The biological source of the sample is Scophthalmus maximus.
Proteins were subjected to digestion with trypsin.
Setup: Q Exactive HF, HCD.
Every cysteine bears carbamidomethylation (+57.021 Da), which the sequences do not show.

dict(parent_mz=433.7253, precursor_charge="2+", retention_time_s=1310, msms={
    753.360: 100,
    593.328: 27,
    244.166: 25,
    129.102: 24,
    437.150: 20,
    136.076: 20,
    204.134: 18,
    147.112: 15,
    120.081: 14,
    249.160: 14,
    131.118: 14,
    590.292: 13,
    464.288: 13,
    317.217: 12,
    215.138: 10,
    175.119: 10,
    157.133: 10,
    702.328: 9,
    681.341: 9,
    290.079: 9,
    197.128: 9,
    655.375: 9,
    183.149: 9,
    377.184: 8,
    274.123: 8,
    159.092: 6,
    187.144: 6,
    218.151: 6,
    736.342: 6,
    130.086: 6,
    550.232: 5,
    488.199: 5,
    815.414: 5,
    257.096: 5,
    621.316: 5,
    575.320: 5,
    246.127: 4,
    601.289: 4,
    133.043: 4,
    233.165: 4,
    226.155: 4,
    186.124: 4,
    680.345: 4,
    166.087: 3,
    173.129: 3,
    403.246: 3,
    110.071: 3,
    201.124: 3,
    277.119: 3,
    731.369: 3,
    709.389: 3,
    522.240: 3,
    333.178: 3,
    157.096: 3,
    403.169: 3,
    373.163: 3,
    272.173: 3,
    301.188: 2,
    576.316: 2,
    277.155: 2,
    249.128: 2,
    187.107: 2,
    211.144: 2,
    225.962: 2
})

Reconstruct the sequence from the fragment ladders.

Precursor m/z 433.7253, charge 2+, neutral mass 865.436 Da.

y ladder, read from the C-terminal end, beginning with water plus a proton (19.018):
y1 147.112: +128.094 = K
y2 204.134: +57.022 = G
y3 317.217: +113.083 = L/I
y4 464.288: +147.071 = F
y5 593.328: +129.040 = E
y6 753.360: +160.032 = C(+57.02)
Taking the last y ion from MH+ leaves 113.08 = L/I

Take a proton (1.007) as the start and read the b series from the N-terminus:
b2 274.123: +273.116 = a gap (could be C(+57.02) + L/I, or S + W, in either order)
b3 403.169: +129.046 = E
b4 550.232: +147.063 = F
Between the last b ion and the whole peptide (MH+ - H2O): 298.20 = unidentified residues

Spectrum assigned to ICEFLGK (calc. 865.437 Da). The steps do not tell L from I, so the letters chosen there are not shown by the ladders.

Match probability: 0.99
Peaks accounted for:
147.112	y1
204.134	y2
317.217	y3
464.288	y4
593.328	y5
753.360	y6
377.184	y6(2+)
274.123	b2
403.169	b3
550.232	b4
129.102	y1-H2O
130.086	y1-NH3
186.124	y2-H2O
187.107	y2-NH3
575.320	y5-H2O
736.342	y6-NH3
702.328	b6-H2O
246.127	a2
522.240	a4
277.119	internal-EF
290.079	internal-CE
437.150	internal-CEF
120.081	imm. F
133.043	imm. C(cam)